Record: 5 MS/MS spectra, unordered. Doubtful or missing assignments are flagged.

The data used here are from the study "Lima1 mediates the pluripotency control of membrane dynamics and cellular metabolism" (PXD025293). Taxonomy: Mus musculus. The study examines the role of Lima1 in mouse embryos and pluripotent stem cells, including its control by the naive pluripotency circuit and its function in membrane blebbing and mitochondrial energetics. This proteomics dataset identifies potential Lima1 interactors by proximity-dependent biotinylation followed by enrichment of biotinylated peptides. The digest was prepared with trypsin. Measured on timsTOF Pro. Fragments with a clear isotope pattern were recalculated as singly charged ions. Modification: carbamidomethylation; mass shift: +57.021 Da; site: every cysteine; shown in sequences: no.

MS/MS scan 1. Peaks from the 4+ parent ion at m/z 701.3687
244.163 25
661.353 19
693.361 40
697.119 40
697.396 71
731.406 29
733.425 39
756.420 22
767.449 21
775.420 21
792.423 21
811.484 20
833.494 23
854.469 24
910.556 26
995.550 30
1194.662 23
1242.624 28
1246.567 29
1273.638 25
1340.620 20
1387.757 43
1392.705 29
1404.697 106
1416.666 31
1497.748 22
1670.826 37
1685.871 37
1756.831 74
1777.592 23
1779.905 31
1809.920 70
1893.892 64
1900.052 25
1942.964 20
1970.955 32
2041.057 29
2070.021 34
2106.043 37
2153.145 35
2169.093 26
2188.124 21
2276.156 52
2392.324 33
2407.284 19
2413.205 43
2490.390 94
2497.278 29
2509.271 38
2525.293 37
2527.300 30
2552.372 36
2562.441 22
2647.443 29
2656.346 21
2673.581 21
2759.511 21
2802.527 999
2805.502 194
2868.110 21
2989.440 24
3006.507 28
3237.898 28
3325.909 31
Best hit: YILHAVLVHSGDNHGGHYVVYLNPK, probability 0.99
Calculated mass: 2801.4402 Da; Matched intensity: 20%; Precursor neutral mass: 2801.446 Da; Order not shown by the fragments: Y1-L3, A5-V6, L7-V8, S10-D12, N13-G16, Y21-N23
What each peak is: y2 244.163; y6 733.425; y8 995.550; y13 1497.748; y16 1756.831; y17 1893.892; y19 2106.043; y21 2276.156; y22 2413.205; b6 697.396; b16 1670.826; b18 1970.955; b19 2070.021; b20 2169.093; b24 2656.346; y23-17 2509.271; a18 1942.964

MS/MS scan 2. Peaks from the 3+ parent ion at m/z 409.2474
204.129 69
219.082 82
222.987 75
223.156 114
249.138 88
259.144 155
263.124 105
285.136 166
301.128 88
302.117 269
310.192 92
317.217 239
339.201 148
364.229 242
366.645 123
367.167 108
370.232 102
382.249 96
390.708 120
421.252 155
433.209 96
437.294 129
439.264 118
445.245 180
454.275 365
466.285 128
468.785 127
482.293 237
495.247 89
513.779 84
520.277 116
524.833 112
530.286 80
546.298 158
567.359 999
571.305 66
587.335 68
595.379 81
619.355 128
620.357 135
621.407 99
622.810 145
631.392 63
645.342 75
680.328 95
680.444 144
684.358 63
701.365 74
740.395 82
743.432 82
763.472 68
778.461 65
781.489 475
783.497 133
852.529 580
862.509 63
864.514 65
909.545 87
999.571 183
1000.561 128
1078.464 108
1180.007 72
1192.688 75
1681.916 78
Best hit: LLM(ox)ATILHLGK, probability 0.99
Calculated mass: 1224.7264 Da; Matched intensity: 44%; Precursor neutral mass: 1224.720 Da; Order not shown by the fragments: L9-K11
What each peak is: y3 317.217; y4 454.275; y5 567.359; y6 680.444; y7 781.489; y8 852.529; y9 999.571; b4 445.245; b5 546.298; y7-18 763.472; y7-18^2 382.249; b5-64 482.293; b6-64 595.379; internal-LHLG 421.252; internal-LM(ox)AT 433.209

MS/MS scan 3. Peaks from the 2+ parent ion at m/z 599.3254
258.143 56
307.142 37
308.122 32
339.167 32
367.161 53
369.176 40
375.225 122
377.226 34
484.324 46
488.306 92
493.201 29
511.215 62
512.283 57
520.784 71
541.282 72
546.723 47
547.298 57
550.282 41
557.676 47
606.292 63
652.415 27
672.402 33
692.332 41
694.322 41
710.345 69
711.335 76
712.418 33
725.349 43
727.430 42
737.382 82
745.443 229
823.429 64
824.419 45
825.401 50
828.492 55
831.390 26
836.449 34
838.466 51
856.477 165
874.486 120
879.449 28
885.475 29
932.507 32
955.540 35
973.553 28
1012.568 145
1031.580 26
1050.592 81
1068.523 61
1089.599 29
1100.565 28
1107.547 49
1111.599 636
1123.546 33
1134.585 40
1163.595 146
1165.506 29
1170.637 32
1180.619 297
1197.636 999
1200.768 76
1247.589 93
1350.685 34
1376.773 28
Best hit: no peptide assigned
Precursor neutral mass: 1196.636 Da

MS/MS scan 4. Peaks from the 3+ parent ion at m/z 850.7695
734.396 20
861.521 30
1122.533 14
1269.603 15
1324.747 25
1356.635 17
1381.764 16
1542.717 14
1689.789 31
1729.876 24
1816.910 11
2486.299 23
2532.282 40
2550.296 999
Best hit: IRPETHSP(ox)GMFSWFPIFFPIK, probability 0.55; or IRPETHSPGM(ox)FSWFPIFFPIK, probability 0.35
Precursor neutral mass: 2549.287 Da
What each peak is, assuming the first: y7 861.521; y14 1729.876; y15 1816.910; b6 734.396; b10 1122.533; b11 1269.603; b12 1356.635; b13 1542.717; b14 1689.789; p 2550.296

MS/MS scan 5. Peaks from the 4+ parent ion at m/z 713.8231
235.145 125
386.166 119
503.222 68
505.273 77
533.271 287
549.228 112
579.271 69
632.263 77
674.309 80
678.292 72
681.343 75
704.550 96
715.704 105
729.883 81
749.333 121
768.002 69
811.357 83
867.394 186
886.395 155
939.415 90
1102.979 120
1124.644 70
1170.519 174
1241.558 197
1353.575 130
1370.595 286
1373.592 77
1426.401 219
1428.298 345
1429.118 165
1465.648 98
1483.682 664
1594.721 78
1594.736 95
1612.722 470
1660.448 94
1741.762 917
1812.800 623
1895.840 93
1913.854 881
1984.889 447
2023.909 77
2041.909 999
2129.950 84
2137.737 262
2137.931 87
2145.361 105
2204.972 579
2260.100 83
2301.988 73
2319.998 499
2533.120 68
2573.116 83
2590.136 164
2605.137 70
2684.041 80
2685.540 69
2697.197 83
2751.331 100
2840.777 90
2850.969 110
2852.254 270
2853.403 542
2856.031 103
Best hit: YVGNVDYGATAEELEAHFHGCGSVNR, probability 0.99
Calculated mass: 2851.2620 Da; Matched intensity: 69%; Precursor neutral mass: 2851.263 Da; Order not shown by the fragments: Y1-V2, N4-V5, H17-F18, G20-R26
What each peak is: y7 749.333; y8 886.395; y10 1170.519; y11 1241.558; y12 1370.595; y13 1483.682; y14 1612.722; y15 1741.762; y16 1812.800; y17 1913.854; y18 1984.889; y19 2041.909; y20 2204.972; y20^2 1102.979; y21 2319.998; y23 2533.120; y24 2590.136; b5 533.271; b7 811.357; b9 939.415; y6-18 674.309; y12-17 1353.575; y17-18 1895.840; y19-18 2023.909; y21-18 2301.988; y24-17 2573.116; b14-17 1465.648; a2 235.145; a5 505.273; p 2852.254; internal-GNVD 386.166